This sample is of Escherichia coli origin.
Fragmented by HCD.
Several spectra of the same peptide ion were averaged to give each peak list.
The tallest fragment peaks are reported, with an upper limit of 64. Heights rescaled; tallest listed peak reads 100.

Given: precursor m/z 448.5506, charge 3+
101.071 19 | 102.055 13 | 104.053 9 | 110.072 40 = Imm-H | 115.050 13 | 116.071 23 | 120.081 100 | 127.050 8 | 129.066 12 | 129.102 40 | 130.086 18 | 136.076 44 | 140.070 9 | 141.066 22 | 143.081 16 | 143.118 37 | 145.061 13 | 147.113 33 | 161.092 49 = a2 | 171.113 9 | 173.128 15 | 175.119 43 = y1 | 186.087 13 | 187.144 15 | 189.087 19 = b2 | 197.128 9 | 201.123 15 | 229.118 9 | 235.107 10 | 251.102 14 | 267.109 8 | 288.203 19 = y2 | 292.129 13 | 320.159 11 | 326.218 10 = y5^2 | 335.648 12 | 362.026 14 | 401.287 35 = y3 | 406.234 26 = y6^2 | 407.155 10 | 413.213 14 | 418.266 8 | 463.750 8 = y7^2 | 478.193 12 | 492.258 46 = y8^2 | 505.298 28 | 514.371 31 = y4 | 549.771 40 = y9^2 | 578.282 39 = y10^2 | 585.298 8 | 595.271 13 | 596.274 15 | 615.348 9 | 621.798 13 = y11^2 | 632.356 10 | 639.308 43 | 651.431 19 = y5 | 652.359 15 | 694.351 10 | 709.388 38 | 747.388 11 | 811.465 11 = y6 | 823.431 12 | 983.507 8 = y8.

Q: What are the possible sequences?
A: TSGN[+0.9840]GDC[+57.0215]HIILR
ID confidence: 99%